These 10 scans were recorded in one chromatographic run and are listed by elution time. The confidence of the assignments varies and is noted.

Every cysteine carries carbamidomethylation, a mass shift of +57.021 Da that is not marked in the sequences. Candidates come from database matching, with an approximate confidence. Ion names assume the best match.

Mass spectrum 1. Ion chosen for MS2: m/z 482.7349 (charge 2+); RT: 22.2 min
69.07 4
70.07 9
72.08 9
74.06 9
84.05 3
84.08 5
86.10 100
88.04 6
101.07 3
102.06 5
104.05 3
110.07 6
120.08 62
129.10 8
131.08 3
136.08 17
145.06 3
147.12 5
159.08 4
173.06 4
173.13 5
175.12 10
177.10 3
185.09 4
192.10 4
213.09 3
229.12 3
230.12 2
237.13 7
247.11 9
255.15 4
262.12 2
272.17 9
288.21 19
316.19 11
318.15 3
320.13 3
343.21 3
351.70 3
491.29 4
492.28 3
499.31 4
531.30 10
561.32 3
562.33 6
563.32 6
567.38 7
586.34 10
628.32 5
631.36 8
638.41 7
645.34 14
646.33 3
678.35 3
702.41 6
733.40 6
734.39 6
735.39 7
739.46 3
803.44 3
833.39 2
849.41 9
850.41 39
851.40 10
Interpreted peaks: 175.12: y(1), 288.21: y(2), 531.30: y(5), 645.34: y(6), 173.06: b(2), 320.13: b(3), 229.12: y(4)-NH3²⁺, 628.32: y(6)-NH3, 88.04: a(1), 145.06: a(2), 262.12: internal FN, 86.10: imm L/I, 120.08: imm F
Ranked matches: {"DGFNGADLR": "medium, 75%"}

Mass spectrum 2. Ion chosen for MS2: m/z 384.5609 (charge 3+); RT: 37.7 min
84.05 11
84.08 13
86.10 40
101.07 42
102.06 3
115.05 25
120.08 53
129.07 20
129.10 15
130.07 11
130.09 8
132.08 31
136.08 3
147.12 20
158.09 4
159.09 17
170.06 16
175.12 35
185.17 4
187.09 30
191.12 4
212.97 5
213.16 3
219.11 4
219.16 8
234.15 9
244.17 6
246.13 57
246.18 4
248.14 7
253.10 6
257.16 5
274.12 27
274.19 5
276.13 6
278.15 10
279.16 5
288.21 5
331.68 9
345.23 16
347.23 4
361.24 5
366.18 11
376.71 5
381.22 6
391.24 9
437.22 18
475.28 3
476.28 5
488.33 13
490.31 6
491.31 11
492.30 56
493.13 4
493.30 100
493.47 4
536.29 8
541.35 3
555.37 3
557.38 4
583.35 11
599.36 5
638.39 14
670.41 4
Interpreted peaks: 175.12: y(1), 288.21: y(2), 488.33: y(4), 253.10: b(2), 366.18: b(3), 437.22: b(4), 219.11: b(4)²⁺, 536.29: b(5), 158.09: y(1)-NH3, 599.36: y(5)-NH3, 84.05: imm Q-NH3, 86.10: imm L/I, 101.07: imm Q
Ranked matches: {"DHLAVQSLIR": "fairly high, 90%"}
Mods: none
Calculated monoisotopic mass: 1150.6459 Da
Error: +13.0 ppm

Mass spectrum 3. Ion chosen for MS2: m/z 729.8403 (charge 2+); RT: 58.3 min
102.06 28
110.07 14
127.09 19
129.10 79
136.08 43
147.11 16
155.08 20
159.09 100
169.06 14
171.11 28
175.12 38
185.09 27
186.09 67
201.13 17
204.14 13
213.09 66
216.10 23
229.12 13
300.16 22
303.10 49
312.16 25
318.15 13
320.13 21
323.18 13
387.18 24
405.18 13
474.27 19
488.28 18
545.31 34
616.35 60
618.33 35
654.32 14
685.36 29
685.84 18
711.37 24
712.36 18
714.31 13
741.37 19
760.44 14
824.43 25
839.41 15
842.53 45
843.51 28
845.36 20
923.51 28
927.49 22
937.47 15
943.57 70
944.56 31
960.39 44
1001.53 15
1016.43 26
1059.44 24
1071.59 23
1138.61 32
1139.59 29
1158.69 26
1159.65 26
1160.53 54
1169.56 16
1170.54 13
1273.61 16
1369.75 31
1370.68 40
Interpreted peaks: 175.12: y(1), 714.31: y(6), 845.36: y(7), 960.39: y(8), 1059.44: y(9), 1273.61: y(11), 186.09: b(2), 169.06: b(2)-NH3, 136.08: imm Y
Ranked matches: {"GQITVDMMYGGMR": "fairly high, 90%"}
Mods: none
Calculated monoisotopic mass: 1457.6465 Da
Error: +13.4 ppm

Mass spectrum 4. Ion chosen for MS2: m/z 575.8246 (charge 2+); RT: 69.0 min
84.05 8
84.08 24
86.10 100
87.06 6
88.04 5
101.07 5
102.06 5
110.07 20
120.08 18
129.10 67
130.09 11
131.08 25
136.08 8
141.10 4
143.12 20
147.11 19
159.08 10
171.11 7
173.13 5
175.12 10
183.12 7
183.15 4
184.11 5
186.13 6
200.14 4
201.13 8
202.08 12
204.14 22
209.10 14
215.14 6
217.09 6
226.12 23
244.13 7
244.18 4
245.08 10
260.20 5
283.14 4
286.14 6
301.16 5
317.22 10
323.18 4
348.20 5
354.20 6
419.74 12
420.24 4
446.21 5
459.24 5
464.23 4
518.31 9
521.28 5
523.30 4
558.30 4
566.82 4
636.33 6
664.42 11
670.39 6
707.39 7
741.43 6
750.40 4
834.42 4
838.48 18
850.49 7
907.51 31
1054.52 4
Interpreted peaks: 147.11: y(1), 204.14: y(2), 317.22: y(3), 664.42: y(6), 850.49: y(7), 907.51: y(8), 518.31: y(9)²⁺, 244.13: b(2), 301.16: b(3), 834.42: b(7), 129.10: y(1)-H2O, 130.09: y(1)-NH3, 186.13: y(2)-H2O, 226.12: b(2)-H2O, 283.14: b(3)-H2O, 88.04: a(1), 566.82: parent-H2O²⁺, 348.20: internal SFL, 459.24: internal KGWS, 84.08: imm K-NH3, 86.10: imm L/I, 120.08: imm F
Ranked matches: {"DKGWSFLLGK": "high, 99%"}
Mods: none
Calculated monoisotopic mass: 1149.6182 Da
Error: +14.2 ppm

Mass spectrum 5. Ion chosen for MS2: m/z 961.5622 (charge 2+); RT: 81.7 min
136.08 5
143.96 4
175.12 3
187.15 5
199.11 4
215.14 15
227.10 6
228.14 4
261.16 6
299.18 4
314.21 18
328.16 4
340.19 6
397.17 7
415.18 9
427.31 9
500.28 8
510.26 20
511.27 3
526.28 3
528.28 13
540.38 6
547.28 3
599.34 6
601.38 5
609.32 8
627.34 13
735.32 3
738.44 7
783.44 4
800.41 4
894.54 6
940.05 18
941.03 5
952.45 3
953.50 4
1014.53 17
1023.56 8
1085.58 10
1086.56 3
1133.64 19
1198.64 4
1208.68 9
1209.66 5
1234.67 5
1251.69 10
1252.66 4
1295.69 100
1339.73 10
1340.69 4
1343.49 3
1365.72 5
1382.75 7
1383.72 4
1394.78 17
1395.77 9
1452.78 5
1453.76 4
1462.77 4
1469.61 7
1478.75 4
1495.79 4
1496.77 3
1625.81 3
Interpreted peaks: 261.16: y(2), 601.38: y(6), 738.44: y(7), 894.54: y(9), 1023.56: y(10), 1251.69: y(12), 1382.75: y(13), 215.14: b(2), 314.21: b(3), 540.38: b(5), 1234.67: y(12)-NH3, 1365.72: y(13)-NH3, 187.15: a(2)
Ranked matches: {"TLVLLMGK[+43.0058]EGVHGGLINK": "fairly high, 90%"}
Mods: carbamylation on K8
Calculated monoisotopic mass: 1921.0819 Da
Error: +14.5 ppm

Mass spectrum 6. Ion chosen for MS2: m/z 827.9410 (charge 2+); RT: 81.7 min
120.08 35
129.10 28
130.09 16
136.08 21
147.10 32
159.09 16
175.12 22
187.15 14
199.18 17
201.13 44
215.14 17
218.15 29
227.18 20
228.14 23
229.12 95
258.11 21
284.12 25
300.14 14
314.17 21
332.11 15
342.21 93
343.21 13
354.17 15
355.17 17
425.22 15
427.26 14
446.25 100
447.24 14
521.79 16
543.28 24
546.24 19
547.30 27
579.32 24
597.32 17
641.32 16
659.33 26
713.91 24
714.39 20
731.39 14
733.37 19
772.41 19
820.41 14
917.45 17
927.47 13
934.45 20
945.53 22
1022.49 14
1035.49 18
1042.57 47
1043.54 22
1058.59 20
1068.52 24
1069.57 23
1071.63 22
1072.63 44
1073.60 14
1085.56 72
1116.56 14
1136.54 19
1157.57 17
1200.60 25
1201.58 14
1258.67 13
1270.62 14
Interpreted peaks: 175.12: y(1), 731.39: y(5), 1085.56: y(8), 543.28: y(8)²⁺, 229.12: b(2), 342.21: b(3), 201.13: a(2), 159.09: imm W
Ranked matches: {"DLLLDPAWEK[+43.0058]QQR": "fairly high, 90%"}
Mods: carbamylation on K10
Calculated monoisotopic mass: 1653.8475 Da
Error: +12.1 ppm

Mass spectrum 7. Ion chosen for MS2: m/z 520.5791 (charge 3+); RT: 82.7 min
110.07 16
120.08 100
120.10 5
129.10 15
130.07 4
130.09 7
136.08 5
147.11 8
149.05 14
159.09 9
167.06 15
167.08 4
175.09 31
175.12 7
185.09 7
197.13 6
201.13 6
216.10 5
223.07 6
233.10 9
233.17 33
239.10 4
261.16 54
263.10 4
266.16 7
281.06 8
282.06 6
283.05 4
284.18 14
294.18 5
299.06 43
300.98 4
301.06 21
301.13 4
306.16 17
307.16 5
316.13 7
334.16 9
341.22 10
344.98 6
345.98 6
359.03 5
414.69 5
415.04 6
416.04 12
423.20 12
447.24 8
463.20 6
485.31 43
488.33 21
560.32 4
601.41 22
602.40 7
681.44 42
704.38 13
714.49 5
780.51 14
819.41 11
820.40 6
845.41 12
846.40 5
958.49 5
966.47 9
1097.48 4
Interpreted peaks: 147.11: y(1), 284.18: y(2), 447.24: y(3), 560.32: y(4), 704.38: y(6), 819.41: y(7), 966.47: y(8), 334.16: b(2), 463.20: b(3), 129.10: y(1)-H2O, 130.09: y(1)-NH3, 266.16: y(2)-H2O, 306.16: a(2), 110.07: imm H, 120.08: imm F, 136.08: imm Y, 159.09: imm W
Ranked matches: {"FWEMFDGSLYHK": "high, 99%"}
Mods: none
Calculated monoisotopic mass: 1558.6915 Da
Error: +15.4 ppm

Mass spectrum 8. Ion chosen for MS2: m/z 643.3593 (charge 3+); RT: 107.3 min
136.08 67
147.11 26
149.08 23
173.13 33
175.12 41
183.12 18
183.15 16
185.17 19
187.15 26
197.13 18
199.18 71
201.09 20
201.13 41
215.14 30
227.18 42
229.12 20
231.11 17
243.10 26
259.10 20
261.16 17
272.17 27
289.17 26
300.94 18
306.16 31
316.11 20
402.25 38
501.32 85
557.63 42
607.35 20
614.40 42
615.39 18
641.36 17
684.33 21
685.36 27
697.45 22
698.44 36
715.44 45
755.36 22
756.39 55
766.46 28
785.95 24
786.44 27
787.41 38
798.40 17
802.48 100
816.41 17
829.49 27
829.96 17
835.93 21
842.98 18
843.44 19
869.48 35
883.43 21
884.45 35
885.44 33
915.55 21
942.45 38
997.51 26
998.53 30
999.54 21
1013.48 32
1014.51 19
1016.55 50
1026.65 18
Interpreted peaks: 175.12: y(1), 289.17: y(2), 402.25: y(3), 501.32: y(4), 614.40: y(5), 715.44: y(6), 802.48: y(7), 915.55: y(8), 227.18: b(2), 641.36: b(6), 756.39: b(7), 942.45: b(9), 1013.48: b(10), 697.45: y(6)-H2O, 698.44: y(6)-NH3, 685.36: y(13)-NH3²⁺, 199.18: a(2), 272.17: internal ALS
Ranked matches: {"IIAEDVDGEALSTLVLNR": "high, 99%"}
Mods: none
Calculated monoisotopic mass: 1927.0262 Da
Error: +15.5 ppm

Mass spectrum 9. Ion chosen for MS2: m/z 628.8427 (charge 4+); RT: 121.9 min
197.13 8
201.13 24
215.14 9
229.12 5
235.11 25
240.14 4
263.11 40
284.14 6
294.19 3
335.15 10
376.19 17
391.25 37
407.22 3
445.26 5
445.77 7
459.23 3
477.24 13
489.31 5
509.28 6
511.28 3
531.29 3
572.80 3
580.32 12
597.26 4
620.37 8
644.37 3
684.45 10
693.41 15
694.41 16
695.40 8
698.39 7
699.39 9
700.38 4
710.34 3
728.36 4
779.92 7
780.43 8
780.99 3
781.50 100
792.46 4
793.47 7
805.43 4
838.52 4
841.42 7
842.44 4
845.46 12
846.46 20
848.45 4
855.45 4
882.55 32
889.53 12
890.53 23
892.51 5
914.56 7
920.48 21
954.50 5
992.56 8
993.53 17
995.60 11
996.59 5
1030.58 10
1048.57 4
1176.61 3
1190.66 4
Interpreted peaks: 335.15: y(2), 597.26: y(4), 710.34: y(5), 920.48: y(7), 1048.57: y(8), 1176.61: y(9), 779.92: y(12)²⁺, 841.42: b(8), 954.50: b(9), 845.46: b(15)²⁺
Ranked matches: {"VGEGTHFLIPWVQKPIIFDCR": "fairly high, 90%"}
Mods: only the fixed ones
Calculated monoisotopic mass: 2511.3097 Da
Error: +12.7 ppm

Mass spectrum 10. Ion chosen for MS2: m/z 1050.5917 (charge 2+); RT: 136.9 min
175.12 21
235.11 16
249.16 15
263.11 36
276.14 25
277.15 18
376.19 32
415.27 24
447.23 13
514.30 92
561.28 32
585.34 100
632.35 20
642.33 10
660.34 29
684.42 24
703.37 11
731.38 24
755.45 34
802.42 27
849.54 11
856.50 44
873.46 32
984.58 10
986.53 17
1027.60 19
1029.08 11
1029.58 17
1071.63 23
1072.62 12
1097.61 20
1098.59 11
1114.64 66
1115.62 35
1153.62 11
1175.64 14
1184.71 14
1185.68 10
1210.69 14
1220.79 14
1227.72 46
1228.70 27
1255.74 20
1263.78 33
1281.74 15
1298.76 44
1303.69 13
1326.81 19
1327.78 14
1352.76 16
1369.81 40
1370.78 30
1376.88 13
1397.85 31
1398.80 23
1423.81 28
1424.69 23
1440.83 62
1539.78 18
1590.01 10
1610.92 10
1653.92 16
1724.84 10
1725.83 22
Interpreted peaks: 175.12: y(1), 514.30: y(4), 585.34: y(5), 684.42: y(6), 755.45: y(7), 856.50: y(8), 1027.60: y(9), 1114.64: y(10), 1227.72: y(11), 1298.76: y(12), 1369.81: y(13), 1440.83: y(14), 263.11: b(2), 376.19: b(3), 447.23: b(4), 561.28: b(6), 660.34: b(7), 731.38: b(8), 802.42: b(9), 873.46: b(10), 986.53: b(11), 1097.61: y(10)-NH3, 1210.69: y(11)-NH3, 1281.74: y(12)-NH3, 1352.76: y(13)-NH3, 1423.81: y(14)-NH3, 642.33: b(7)-H2O, 235.11: a(2), 632.35: a(7)
Ranked matches: {"DFLAGGVAAAISK[+43.0058]TAVAPIER": "fairly high, 90%"}
Mods: carbamylation on K13
Calculated monoisotopic mass: 2099.1375 Da
Error: +14.9 ppm

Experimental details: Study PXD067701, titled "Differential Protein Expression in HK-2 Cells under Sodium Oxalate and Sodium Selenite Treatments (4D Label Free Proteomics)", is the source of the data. This one is from Homo sapiens. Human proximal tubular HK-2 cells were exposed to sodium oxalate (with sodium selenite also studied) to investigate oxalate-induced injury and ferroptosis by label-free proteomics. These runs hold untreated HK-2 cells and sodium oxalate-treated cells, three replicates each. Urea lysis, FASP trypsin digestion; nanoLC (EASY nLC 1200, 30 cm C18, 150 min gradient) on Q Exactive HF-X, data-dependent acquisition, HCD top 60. Conditions of this sample: strain: HK-2; material: cells. Proteins were subjected to digestion with trypsin. Tandem mass spectra were obtained by HCD.